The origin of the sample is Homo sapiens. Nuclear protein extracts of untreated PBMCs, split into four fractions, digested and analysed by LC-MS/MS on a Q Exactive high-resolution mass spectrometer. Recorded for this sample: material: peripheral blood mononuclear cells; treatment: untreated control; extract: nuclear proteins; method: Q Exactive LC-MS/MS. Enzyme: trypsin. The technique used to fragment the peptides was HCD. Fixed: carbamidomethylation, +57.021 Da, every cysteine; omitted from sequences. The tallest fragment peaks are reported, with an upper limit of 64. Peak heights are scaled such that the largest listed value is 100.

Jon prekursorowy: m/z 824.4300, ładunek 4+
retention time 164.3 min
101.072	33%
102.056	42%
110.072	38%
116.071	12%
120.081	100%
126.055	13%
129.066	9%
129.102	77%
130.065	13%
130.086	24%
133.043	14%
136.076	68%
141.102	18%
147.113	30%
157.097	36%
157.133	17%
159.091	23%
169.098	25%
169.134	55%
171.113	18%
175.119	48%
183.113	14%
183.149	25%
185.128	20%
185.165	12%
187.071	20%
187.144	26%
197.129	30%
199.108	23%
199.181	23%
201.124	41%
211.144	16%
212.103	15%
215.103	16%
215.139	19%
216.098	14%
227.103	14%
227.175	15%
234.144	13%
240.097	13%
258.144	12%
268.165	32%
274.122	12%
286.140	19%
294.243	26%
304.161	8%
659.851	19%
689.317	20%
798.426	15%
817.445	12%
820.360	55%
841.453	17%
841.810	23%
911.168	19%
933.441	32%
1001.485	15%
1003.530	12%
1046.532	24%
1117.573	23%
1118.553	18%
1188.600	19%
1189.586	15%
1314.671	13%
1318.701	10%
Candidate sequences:
1. VGEPVALSEEERLKLAQ(deam)QQAALLMQQEER (confidence 0.25)
2. VGEPVALSEEERLKLAQQ(deam)QAALLMQQEER (confidence 0.20)
3. VGEPVALSEEERLKLAQQQAALLMQQEER as its M+1 isotope (confidence 0.20)
4. VGEPVALSEEERLKLAQQQ(deam)AALLMQQEER (confidence 0.20)
Protein: Splicing factor 3B subunit 2 (SF3B2, Q13435) | Location: 135-163 | Species: Homo sapiens
Assignments (best match):
* 101.072 = immonium Q
* 102.056 = immonium E
* 129.102 = a2
* 157.097 = b2
* 175.119 = y1
* 258.144 = a3
* 268.165 = internal-PVA
* 286.140 = b3
* 304.161 = y2
* 689.317 = y5
* 817.445 = b15-17^2
* 820.360 = y6
* 933.441 = y7
* 1046.532 = y8
* 1117.573 = y9
* 1188.600 = y10